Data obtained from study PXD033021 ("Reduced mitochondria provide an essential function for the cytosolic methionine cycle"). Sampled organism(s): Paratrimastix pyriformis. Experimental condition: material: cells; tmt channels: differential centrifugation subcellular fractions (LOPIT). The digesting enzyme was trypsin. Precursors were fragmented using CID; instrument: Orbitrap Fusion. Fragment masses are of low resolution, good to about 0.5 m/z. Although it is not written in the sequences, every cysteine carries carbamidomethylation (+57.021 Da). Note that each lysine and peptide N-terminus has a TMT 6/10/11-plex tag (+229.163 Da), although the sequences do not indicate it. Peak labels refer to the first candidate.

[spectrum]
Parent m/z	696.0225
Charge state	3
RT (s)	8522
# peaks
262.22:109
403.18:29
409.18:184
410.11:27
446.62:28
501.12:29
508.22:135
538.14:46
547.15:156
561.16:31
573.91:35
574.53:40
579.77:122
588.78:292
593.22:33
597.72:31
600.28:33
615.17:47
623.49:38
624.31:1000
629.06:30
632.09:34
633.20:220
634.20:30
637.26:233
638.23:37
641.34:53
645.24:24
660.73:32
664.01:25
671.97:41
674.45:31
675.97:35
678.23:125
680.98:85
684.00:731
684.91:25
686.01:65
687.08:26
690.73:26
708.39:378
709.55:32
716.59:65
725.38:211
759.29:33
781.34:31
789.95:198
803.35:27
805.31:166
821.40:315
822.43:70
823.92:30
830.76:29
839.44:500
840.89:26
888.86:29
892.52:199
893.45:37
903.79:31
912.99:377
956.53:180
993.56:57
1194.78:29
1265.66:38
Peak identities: -
Top candidate: no confident match